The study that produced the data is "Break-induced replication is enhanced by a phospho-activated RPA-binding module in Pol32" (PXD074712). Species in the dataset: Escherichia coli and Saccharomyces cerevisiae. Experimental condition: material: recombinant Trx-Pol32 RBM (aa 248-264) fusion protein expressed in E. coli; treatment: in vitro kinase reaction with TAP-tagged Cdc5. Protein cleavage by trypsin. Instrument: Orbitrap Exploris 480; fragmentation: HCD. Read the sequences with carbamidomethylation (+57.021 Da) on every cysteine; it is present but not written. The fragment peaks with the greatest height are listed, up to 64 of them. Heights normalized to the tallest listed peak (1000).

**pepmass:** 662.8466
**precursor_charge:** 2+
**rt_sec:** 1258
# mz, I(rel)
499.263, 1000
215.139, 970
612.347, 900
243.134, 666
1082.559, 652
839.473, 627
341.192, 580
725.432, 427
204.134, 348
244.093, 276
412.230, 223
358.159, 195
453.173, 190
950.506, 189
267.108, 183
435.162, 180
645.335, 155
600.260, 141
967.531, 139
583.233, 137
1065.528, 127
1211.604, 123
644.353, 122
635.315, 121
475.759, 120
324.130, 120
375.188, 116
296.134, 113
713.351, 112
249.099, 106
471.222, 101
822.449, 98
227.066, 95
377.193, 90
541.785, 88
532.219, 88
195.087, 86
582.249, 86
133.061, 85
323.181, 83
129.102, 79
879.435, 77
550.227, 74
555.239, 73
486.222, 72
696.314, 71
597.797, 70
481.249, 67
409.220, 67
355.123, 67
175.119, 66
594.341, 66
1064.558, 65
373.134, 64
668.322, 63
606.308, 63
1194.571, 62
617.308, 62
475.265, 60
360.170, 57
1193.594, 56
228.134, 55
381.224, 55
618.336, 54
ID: LEDQNLISAHGK (0.99)
Mods: none
Mass error: +0.3 ppm
Intensity explained: 81%
Bond coverage: 10 of 11
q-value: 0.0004
Protein: cAMP-activated global transcriptional regulator CRP (crp, P0ACK0)
Residues: 191-202
What each peak is: y2 +GK at 204.134; y3 +H at 341.192; y4 +A at 412.230; y5 +S at 499.263; y6 +I at 612.347; y7 +L at 725.432; y8 +N at 839.473; y9 +Q at 967.531; y10 +D at 1082.559; y10++ at 541.785; y11 +E at 1211.604; y11++ at 606.308; b2 +LE at 243.134; b3 +D at 358.159; b4 +Q at 486.222; b5 +N at 600.260; b6 +L at 713.351; y1-H2O at 129.102; y3-H2O at 323.181; y5-H2O at 481.249; y6-H2O at 594.341; y8-NH3 at 822.449; y9-NH3 at 950.506; y9-H2O++ at 475.265; y9-NH3++ at 475.759; y10-H2O at 1064.558; y10-NH3 at 1065.528; y11-H2O at 1193.594; y11-NH3 at 1194.571; y11-NH3++ at 597.797; b5-H2O at 582.249; b5-NH3 at 583.233; b6-NH3 at 696.314; a2 at 215.139; internal HG at 195.087; internal NL at 228.134; internal DQ at 244.093; internal SAH at 296.134; internal EDQ-H2O at 355.123; internal EDQ at 373.134; internal ISAH at 409.220; internal DQNL at 471.222